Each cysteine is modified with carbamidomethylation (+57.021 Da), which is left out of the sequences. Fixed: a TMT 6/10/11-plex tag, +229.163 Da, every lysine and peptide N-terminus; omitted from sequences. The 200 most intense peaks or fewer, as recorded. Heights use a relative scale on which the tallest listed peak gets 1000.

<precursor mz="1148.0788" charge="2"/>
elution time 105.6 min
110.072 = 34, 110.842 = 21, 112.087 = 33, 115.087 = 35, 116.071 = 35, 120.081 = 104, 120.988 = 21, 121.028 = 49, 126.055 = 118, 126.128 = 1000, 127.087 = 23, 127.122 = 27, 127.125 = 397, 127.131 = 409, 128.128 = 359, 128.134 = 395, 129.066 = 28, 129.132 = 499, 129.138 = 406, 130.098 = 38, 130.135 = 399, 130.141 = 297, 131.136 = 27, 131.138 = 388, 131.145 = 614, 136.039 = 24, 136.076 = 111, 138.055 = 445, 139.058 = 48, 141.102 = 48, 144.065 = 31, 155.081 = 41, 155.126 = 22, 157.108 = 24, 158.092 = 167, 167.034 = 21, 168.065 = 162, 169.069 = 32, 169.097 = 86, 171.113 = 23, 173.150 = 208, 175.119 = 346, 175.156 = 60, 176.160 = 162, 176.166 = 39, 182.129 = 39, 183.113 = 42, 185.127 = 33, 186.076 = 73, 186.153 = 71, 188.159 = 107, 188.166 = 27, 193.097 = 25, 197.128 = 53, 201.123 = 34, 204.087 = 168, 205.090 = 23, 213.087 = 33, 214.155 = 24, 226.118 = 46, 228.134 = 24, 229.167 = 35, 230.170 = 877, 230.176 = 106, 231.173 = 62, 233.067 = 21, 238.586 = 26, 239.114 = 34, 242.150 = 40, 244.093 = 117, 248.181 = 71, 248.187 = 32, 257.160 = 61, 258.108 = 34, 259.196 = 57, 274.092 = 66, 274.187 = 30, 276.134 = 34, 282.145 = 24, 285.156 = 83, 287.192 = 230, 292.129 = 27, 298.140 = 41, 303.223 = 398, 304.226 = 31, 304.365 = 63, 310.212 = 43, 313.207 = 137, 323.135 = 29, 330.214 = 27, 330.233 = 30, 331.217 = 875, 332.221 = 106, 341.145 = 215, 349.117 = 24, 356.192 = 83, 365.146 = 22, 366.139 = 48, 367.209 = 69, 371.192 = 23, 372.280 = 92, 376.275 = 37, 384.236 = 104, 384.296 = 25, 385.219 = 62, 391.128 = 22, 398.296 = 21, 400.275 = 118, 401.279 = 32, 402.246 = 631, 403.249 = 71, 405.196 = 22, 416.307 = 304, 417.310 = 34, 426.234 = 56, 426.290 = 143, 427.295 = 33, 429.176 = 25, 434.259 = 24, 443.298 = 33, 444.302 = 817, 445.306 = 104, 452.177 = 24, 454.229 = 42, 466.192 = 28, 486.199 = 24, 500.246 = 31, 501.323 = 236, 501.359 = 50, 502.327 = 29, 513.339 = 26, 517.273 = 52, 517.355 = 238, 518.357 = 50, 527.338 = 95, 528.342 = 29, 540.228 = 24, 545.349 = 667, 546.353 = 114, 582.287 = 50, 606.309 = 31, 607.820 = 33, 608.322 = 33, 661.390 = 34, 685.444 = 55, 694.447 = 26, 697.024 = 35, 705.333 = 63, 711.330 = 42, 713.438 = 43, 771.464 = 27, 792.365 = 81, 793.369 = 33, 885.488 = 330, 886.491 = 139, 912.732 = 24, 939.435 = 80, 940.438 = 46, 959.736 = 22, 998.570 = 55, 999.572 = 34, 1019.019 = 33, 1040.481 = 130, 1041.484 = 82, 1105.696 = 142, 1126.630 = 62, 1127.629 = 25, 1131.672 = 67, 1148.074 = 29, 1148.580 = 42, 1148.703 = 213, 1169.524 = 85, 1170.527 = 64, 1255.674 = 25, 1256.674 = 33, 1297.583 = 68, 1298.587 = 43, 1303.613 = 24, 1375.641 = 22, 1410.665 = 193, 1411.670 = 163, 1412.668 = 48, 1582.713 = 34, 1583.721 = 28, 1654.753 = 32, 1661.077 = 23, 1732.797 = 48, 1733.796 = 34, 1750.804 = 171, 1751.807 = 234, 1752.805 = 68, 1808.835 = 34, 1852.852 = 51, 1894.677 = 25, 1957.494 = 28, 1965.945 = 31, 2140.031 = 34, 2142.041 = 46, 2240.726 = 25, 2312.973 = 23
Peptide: TLTPAGDLQETFSGMDQVR (confidence 0.99)
Modifications: only the fixed ones | Elemental formula: C95[13C]4H160N25[15N]O34S | Monoisotopic mass: 2294.1416 Da | Mass error: +0.7 ppm | Bonds covered: 15 of 18 | Protein's organism: Homo sapiens | Stretches of unproven order: P4-A5, G6-D7, G14-M15
Peaks accounted for:
imm(R-NH3)	112.087
imm(F)	120.081
tag reporter	126.128
tag reporter	127.122
tag reporter	127.125
tag reporter	127.131
tag reporter	128.128
tag reporter	128.134
internal AG	129.066
tag reporter	129.132
tag reporter	129.138
tag reporter	130.135
tag reporter	130.141
tag reporter	131.136
tag reporter	131.138
tag reporter	131.145
internal PA-CO	141.102
y1-H2O	157.108
y1-NH3	158.092
internal PA	169.097
y1	175.119
internal LQ-CO	214.155
internal PAG	226.118
internal QV	228.134
intact tag	230.170
intact tag+i	231.173
internal LQ	242.150
internal DQ	244.093
y2-NH3	257.160
internal QE	258.108
y2	274.187
internal FSG	292.129
a1	303.223
a1+i	304.226
b1	331.217
b1+i	332.221
internal PAGD	341.145
internal LQE	371.192
y3-H2O	384.236
y3-NH3	385.219
internal SGMD	391.128
y3	402.246
y3+i	403.249
a2	416.307
a2+i	417.310
b2-H2O	426.290
b2-H2O+i	427.295
b2	444.302
b2+i	445.306
internal PAGDL	454.229
y4-NH3	500.246
y4	517.273
a3	517.355
a3+i	518.357
b3-H2O	527.338
b3-H2O+i	528.342
b3	545.349
b3+i	546.353
internal PAGDLQ	582.287
a5	685.444
y6	705.333
b5	713.438
y7	792.365
y7+i	793.369
b7	885.488
b7+i	886.491
y8	939.435
y8+i	940.438
b8	998.570
b8+i	999.572
y9	1040.481
y9+i	1041.484
b9	1126.630
b9+i	1127.629
parent^2	1148.074
parent^2+i	1148.580
y10	1169.524
y10+i	1170.527
b10	1255.674
b10+i	1256.674
y11	1297.583
y11+i	1298.587
y12	1410.665
y12+i	1411.670
y12+2i	1412.668
y14	1582.713
y14+i	1583.721
y16-H2O	1732.797
y16-H2O+i	1733.796
y16	1750.804
y16+i	1751.807
y16+2i	1752.805

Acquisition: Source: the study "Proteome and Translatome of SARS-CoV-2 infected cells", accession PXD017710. In terms of species, the sample is from Homo sapiens. Experimental condition: run type: fraction series; material: cells; fraction: 4. enzyme=trypsin. Tandem mass spectra were obtained on Q Exactive HF by means of HCD fragmentation.